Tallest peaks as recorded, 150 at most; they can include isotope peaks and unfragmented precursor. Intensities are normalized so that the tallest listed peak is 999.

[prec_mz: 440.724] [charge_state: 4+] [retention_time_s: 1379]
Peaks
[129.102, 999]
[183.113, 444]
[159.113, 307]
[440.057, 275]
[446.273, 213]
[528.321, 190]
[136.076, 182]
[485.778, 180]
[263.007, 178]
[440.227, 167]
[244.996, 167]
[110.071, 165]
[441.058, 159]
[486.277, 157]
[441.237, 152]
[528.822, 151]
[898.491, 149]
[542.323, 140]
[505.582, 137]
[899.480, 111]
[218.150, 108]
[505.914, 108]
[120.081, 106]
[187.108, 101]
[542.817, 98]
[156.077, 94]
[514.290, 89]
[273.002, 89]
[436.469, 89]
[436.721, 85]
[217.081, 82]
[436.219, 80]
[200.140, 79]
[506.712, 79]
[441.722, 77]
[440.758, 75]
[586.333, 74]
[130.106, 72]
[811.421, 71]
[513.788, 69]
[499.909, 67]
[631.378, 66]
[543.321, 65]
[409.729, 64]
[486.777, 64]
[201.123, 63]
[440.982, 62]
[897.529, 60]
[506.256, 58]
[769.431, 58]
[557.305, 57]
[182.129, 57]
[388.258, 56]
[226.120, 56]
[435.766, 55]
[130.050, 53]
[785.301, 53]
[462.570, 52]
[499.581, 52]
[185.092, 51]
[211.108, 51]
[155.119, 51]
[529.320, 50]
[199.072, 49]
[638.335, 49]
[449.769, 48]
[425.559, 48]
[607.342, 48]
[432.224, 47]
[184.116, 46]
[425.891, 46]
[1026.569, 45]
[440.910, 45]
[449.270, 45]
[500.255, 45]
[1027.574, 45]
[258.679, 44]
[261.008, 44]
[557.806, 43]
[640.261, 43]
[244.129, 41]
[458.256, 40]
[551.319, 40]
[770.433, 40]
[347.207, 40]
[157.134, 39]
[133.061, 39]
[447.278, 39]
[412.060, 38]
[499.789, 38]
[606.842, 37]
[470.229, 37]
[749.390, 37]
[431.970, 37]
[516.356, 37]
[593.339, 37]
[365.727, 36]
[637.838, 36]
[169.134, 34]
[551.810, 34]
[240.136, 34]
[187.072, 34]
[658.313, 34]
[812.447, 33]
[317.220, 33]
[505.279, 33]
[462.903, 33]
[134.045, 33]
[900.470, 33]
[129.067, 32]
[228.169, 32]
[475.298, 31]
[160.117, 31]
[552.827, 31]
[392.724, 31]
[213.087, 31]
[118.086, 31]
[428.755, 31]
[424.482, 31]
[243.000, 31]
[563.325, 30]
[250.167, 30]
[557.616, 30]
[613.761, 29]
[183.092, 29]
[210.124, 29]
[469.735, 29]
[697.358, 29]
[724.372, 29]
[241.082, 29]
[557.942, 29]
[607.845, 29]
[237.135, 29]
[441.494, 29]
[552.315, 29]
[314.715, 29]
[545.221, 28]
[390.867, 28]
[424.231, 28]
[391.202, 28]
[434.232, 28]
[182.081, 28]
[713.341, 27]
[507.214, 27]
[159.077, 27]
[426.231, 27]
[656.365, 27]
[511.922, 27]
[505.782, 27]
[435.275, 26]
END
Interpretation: QVEEGDKEDVDKAVKA [99%]
Modified residues: none
Elemental formula: C73H122N20O30
Backbone bonds with an ion: 9 of 15
From protein: Aldehyde dehydrogenase 1A1 (ALDH1A1, P00352)
Protein positions: 51-66
Protein's organism: Homo sapiens
Explained peaks: 159.113 [y3^2+], 200.140 [a2], 201.123 [y2-NH3], 210.124 [b2-H2O], 211.108 [b2-NH3], 218.150 [y2], 250.167 [y5-NH3^2+], 258.679 [y5^2+], 317.220 [y3], 365.727 [y7^2+], 388.258 [y4], 425.559 [y12^3+], 425.891 [y12^3+ M+1], 436.219 [prec-H2O^4+], 436.469 [prec-NH3^4+], 436.721 [prec-NH3^4+ M+1], 506.712 [b9-H2O^2+], 507.214 [b9-H2O^2+ M+1], 516.356 [y5], 551.810 [y10^2+], 552.315 [y10^2+ M+1], 557.616 [b15^3+], 613.761 [b11-H2O^2+], 631.378 [y6], 637.838 [y12^2+], 638.335 [y12^2+ M+1], 640.261 [b6-H2O]

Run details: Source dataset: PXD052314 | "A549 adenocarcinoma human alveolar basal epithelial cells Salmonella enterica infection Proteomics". Species listed for the study: Escherichia coli and Homo sapiens. Conditions of this sample: strain: A549; material: cells. The peptides were not produced by a protease digestion step. Precursors were fragmented using HCD; instrument: Orbitrap Exploris 480.